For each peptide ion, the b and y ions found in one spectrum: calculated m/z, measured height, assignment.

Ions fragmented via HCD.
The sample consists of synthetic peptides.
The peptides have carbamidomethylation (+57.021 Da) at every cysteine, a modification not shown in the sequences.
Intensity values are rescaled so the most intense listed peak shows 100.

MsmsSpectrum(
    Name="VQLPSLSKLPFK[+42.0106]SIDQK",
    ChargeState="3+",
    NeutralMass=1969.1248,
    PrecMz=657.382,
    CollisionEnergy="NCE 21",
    ms2=[
    (228.134, 27, "b2"),
    (275.171, 2, "y2"),
    (341.218, 18, "b3"),
    (502.774, 2, "y8^2"),
    (503.282, 1, "y4"),
    (590.314, 2, "y5"),
    (666.880, 2, "y11^2"),
    (766.938, 2, "y13^2"),
    (815.464, 100, "y14^2"),
    (872.006, 40, "y15^2"),
    (936.035, 1, "y16^2"),
    (1004.541, 3, "y8")
]
)

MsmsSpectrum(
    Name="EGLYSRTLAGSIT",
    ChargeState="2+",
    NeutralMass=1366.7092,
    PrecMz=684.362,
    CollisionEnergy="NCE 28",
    ms2=[
    (120.066, 35, "y1"),
    (187.071, 38, "b2"),
    (233.150, 69, "y2"),
    (300.155, 39, "b3"),
    (320.182, 4, "y3"),
    (377.203, 12, "y4"),
    (404.203, 2, "b7^2"),
    (448.240, 10, "y5"),
    (460.745, 8, "b8^2"),
    (463.219, 5, "b4"),
    (496.264, 11, "b9^2"),
    (524.775, 17, "b10^2"),
    (561.324, 2, "y6"),
    (568.291, 36, "b11^2"),
    (624.833, 4, "b12^2"),
    (706.352, 6, "b6"),
    (807.400, 6, "b7"),
    (905.505, 23, "y9"),
    (920.484, 28, "b8"),
    (991.521, 40, "b9"),
    (1048.542, 22, "b10"),
    (1068.568, 25, "y10"),
    (1135.574, 100, "b11"),
    (1181.652, 2, "y11"),
    (1248.658, 12, "b12")
]
)

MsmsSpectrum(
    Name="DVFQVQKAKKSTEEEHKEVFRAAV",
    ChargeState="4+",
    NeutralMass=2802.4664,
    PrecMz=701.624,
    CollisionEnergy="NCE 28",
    ms2=[
    (215.103, 25, "b2"),
    (460.272, 10, "y8^2"),
    (528.801, 25, "y9^2"),
    (563.330, 5, "y5"),
    (586.843, 10, "b10^2"),
    (587.304, 15, "y15^3"),
    (593.322, 15, "y10^2"),
    (657.844, 10, "y11^2"),
    (662.398, 5, "y6"),
    (671.685, 25, "b17^3"),
    (696.380, 10, "y18^3"),
    (714.699, 5, "b18^3"),
    (739.066, 15, "y19^3"),
    (772.089, 50, "y20^3"),
    (772.889, 5, "y13^2"),
    (791.441, 30, "y7"),
    (809.925, 5, "b14^2"),
    (814.775, 35, "y21^3"),
    (816.405, 30, "y14^2"),
    (863.798, 100, "y22^3"),
    (874.447, 10, "b15^2"),
    (880.452, 25, "y15^2"),
    (919.536, 10, "y8"),
    (942.976, 10, "b16^2"),
    (944.500, 10, "y16^2")
]
)

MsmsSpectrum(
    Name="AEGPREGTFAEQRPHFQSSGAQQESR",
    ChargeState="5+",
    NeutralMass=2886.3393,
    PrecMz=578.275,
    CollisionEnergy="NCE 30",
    ms2=[
    (175.119, 12, "y1"),
    (201.087, 12, "b2"),
    (258.108, 3, "b3"),
    (260.130, 2, "y4^2"),
    (262.151, 52, "y2"),
    (324.159, 3, "y5^2"),
    (391.194, 60, "y3"),
    (519.252, 75, "y4"),
    (555.269, 5, "b15^3"),
    (604.292, 8, "b16^3"),
    (646.978, 36, "b17^3"),
    (647.311, 51, "y5"),
    (648.309, 9, "y17^3"),
    (675.989, 16, "b18^3"),
    (697.326, 3, "b7"),
    (715.345, 22, "b13^2"),
    (718.348, 100, "y6"),
    (724.007, 55, "b20^3"),
    (747.686, 26, "b21^3"),
    (775.369, 5, "y7"),
    (790.372, 10, "b22^3"),
    (798.374, 4, "b8"),
    (832.400, 27, "b15^2"),
    (833.058, 1, "b23^3"),
    (862.401, 3, "y8"),
    (905.935, 15, "b16^2"),
    (945.442, 4, "b9"),
    (949.433, 4, "y9"),
    (969.964, 7, "b17^2"),
    (971.959, 1, "y17^2"),
    (1085.507, 6, "b20^2"),
    (1145.522, 4, "b11")
]
)

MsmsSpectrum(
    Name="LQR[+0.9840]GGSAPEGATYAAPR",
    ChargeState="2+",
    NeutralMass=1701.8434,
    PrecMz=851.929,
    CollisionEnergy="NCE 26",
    ms2=[
    (242.150, 31, "b2"),
    (272.172, 19, "y2"),
    (343.209, 11, "y3"),
    (399.235, 12, "b3"),
    (414.246, 8, "y4"),
    (456.257, 3, "b4"),
    (513.278, 2, "b5"),
    (516.759, 5, "y10^2"),
    (552.278, 1, "y11^2"),
    (577.309, 6, "y5"),
    (600.310, 3, "b6"),
    (652.815, 1, "y14^2"),
    (671.347, 8, "b7"),
    (678.357, 9, "y6"),
    (731.358, 26, "y15^2"),
    (749.394, 2, "y7"),
    (795.387, 5, "y16^2"),
    (806.416, 12, "y8"),
    (897.442, 1, "b9"),
    (935.458, 2, "y9"),
    (1025.501, 1, "b11"),
    (1032.511, 100, "y10"),
    (1103.548, 20, "y11"),
    (1190.580, 8, "y12"),
    (1247.601, 10, "y13"),
    (1304.623, 38, "y14"),
    (1360.649, 1, "b14"),
    (1431.686, 2, "b15"),
    (1461.708, 8, "y15")
]
)

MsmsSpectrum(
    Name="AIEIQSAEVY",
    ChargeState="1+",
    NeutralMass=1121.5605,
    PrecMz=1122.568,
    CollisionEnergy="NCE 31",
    ms2=[
    (182.081, 2, "y1"),
    (185.128, 44, "b2"),
    (281.150, 4, "y2"),
    (314.171, 100, "b3"),
    (427.255, 25, "b4"),
    (555.314, 7, "b5"),
    (568.261, 1, "y5"),
    (642.346, 7, "b6"),
    (713.383, 5, "b7"),
    (842.425, 6, "b8")
]
)

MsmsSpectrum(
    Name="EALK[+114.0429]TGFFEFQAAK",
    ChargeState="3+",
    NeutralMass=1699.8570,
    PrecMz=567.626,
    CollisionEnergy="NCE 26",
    ms2=[
    (147.113, 10, "y1"),
    (201.087, 11, "b2"),
    (218.150, 9, "y2"),
    (282.661, 7, "y5^2"),
    (289.187, 13, "y3"),
    (314.171, 3, "b3"),
    (417.246, 17, "y4"),
    (420.716, 31, "y7^2"),
    (494.250, 8, "y8^2"),
    (556.309, 5, "b4"),
    (564.314, 77, "y5"),
    (573.285, 7, "y10^2"),
    (657.357, 4, "b5"),
    (693.357, 100, "y6"),
    (694.354, 53, "y11^2"),
    (714.378, 4, "b6"),
    (750.896, 24, "y12^2"),
    (786.414, 6, "y13^2"),
    (840.425, 83, "y7"),
    (861.446, 11, "b7"),
    (987.493, 13, "y8"),
    (1008.515, 3, "b8"),
    (1044.515, 9, "y9"),
    (1145.563, 7, "y10")
]
)

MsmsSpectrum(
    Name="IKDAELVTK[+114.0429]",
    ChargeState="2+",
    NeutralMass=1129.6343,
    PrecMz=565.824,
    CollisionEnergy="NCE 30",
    ms2=[
    (242.186, 12, "b2"),
    (261.156, 56, "y1"),
    (357.213, 7, "b3"),
    (362.203, 100, "y2"),
    (428.250, 4, "b4"),
    (461.272, 19, "y3"),
    (557.293, 19, "b5"),
    (574.356, 8, "y4"),
    (670.377, 19, "b6"),
    (703.398, 2, "y5"),
    (769.445, 36, "b7"),
    (774.436, 3, "y6"),
    (870.493, 16, "b8"),
    (889.463, 17, "y7"),
    (1017.557, 10, "y8")
]
)

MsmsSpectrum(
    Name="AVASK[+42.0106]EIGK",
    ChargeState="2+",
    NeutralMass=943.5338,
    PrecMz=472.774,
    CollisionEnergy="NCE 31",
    ms2=[
    (147.113, 2, "y1"),
    (171.113, 40, "b2"),
    (204.134, 10, "y2"),
    (242.150, 4, "b3"),
    (308.687, 1, "y5^2"),
    (317.218, 14, "y3"),
    (329.182, 4, "b4"),
    (352.203, 5, "y6^2"),
    (387.721, 6, "y7^2"),
    (437.256, 1, "y8^2"),
    (446.261, 9, "y4"),
    (616.366, 11, "y5"),
    (628.330, 2, "b6"),
    (703.398, 31, "y6"),
    (774.436, 100, "y7"),
    (873.504, 2, "y8")
]
)